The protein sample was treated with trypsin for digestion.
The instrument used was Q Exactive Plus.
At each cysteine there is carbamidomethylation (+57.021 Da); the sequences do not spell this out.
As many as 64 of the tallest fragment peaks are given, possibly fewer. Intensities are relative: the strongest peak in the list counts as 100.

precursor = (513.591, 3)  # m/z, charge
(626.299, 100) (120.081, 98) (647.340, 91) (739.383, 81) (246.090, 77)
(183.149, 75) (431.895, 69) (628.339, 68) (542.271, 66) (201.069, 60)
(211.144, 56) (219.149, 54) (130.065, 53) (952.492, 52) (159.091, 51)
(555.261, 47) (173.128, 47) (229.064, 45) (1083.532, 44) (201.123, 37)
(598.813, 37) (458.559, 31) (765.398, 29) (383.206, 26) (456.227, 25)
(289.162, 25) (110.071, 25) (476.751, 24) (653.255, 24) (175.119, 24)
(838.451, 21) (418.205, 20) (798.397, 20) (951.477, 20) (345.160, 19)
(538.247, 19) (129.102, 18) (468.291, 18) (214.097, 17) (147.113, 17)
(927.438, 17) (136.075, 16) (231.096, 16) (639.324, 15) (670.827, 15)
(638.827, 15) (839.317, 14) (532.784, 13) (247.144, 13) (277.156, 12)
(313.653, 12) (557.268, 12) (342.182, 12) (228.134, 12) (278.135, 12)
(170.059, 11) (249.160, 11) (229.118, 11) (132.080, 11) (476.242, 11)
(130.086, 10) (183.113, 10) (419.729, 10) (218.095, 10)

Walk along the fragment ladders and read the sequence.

Precursor m/z = 513.591, charge = 3+, neutral mass = 1537.751 Da.

We read the y series from the C-terminus, starting from water plus a proton (19.018):
y1 175.119: +156.101 = R
y2 289.162: +114.043 = N
y3 418.205: +129.043 = E
y4 555.261: +137.056 = H
y5 626.299: +71.038 = A
y6 739.383: +113.084 = L/I
y7 838.451: +99.068 = V
y8 952.492: +114.041 = N
y9 1083.532: +131.040 = M
Subtracting the last y ion from MH+: 455.23 = a stretch that the mass alone does not identify

b series, read from the N-terminus, beginning at a proton (1.007):
b2 246.090: +245.083 = possibly M + N (order not shown)
b4 456.227: +210.137 = possibly L/I + P (order not shown)

Reading, N- to C-terminus: {245.083}{210.137}MNVLAHENR (unresolved stretches are given as masses). I and L are not distinguished.

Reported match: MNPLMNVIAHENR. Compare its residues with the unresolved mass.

245.083 Da is MN, whose residues add up to 245.083.
210.137 Da is PL, whose residues add up to 210.137.
Its calculated mass is 1537.749 Da, and the precursor gives 1537.751.

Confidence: 99%
Marked peaks: [(175.119, "y1"), (289.162, "y2"), (418.205, "y3"), (555.261, "y4"), (278.135, "y4^2+"), (626.299, "y5"), (313.653, "y5^2+"), (739.383, "y6"), (838.451, "y7"), (419.729, "y7^2+"), (952.492, "y8"), (476.751, "y8^2+"), (1083.532, "y9"), (542.271, "y9^2+"), (598.813, "y10^2+"), (647.340, "y11^2+"), (431.895, "y11^3+"), (246.090, "b2"), (456.227, "b4"), (638.827, "y11-NH3^2+"), (229.064, "b2-NH3"), (218.095, "a2"), (183.149, "int PL-CO"), (211.144, "int PL"), (342.182, "int PLM"), (345.160, "int MNV"), (110.071, "imm. H"), (639.324, "y11-NH3^2+ isotope")]